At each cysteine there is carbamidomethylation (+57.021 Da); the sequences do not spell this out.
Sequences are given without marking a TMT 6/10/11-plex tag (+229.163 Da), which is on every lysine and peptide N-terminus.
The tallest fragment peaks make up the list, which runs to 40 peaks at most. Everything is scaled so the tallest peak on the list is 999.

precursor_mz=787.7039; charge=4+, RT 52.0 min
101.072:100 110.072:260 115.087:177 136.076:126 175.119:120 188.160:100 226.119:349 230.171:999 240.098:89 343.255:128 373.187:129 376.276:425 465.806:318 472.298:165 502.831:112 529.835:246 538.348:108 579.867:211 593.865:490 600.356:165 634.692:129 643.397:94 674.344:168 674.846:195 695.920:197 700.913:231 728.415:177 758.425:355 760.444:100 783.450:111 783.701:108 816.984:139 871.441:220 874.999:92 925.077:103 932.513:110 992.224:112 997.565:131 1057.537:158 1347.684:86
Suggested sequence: TKLEQQVDDLEGSLEQE(+14.02)KK, fair or TKLEQQVDDLEGSLE(+14.02)QEKK, speculative
Measured neutral mass: 3146.786 Da
Fragment annotation for the leading candidate: 101.072 immonium Q | 230.171 cleaved tag | 376.276 y1 | 465.806 b4^2+ | 502.831 y4^2+ | 529.835 b5^2+ | 593.865 b6^2+ | 643.397 b7^2+ | 695.920 y8^2+ | 700.913 b8^2+ | 758.425 b9^2+ | 760.444 y9^2+ | 783.450 precursor-17^4+ | 783.701 precursor-17^4+ isotope | 816.984 y10^2+

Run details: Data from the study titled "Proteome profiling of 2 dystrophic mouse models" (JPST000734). The sample was taken from Mus musculus. Conditions of this sample: strain: C57BL/6 background; material: tibialis anterior muscle; health: mixed: healthy and Duchenne muscular dystrophy models; time: 16 weeks of age; multiplexed genotypes: wild type, mdx, mdx52 (3 mice each); fraction: IEF fraction 56. Protease for the digest: trypsin. Fragment spectra were generated by HCD and measured on Q Exactive.